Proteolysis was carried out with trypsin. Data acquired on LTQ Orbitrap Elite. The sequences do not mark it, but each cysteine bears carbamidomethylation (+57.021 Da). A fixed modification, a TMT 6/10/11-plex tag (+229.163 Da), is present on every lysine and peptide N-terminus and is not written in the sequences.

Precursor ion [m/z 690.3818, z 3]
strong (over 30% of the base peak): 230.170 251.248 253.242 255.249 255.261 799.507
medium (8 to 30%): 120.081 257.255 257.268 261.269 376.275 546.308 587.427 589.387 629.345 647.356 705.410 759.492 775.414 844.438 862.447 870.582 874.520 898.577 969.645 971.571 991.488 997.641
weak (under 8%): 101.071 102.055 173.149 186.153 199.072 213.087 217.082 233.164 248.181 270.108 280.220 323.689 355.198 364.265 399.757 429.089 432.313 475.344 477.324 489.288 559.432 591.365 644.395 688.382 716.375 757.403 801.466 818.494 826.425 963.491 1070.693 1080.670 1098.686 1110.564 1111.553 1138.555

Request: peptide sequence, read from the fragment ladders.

Precursor (3+) at m/z 690.3818: neutral mass 2068.124 Da.

y series read C-terminus first; origin at water plus a proton (19.018):
y1 376.275: +357.257 = K(+229.16)
y2 477.324: +101.049 = T
y3 591.365: +114.041 = N
y4 705.410: +114.045 = N
y5 818.494: +113.084 = L/I
MH+ minus the last y ion: 1250.64 = an unresolved gap

b series, N-terminal residue first, counted from a proton (1.007):
b ion 489.288: +488.281 = tentatively C(+57.02) + V, or M + Q, after taking off the terminal +229.16, order unknown
b ion 546.308: +57.020 = G
b ion 647.356: +101.048 = T
b ion 775.414: +128.058 = Q
b ion 862.447: +87.033 = S
b ion 991.488: +129.041 = E
b ion 1138.555: +147.067 = F

Across the two ladders, b 1138.555 to the complement of y 818.494: 113.09 = L/I

What the steps support is (488.281 Da)GTQSEFLLNNTK; they leave the rest open. Leu and Ile weigh the same, so both are written L.

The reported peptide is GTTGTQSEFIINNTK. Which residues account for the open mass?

[+229.1629]-GTT weighs 488.280, for the gap of 488.281.
The whole peptide comes to 2068.121 Da, against 2068.124 measured.

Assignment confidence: near certain, 99%
Identified fragments: tag ion (230.170); y_1 (376.275); immonium F (120.081); b_8 (991.488); b_5 (647.356); y_4 (705.410); b_7-H2O (844.438); b_4 (546.308); b_6 (775.414); b_5-H2O (629.345); b_7 (862.447); y_5 (818.494); y_2 (477.324); a_8 (963.491); y_3 (591.365); b_3 (489.288); b_9 (1138.555); b_6-H2O (757.403); a_9 (1110.564); y_4-NH3 (688.382); y_5-NH3 (801.466); immonium E (102.055); immonium Q (101.071)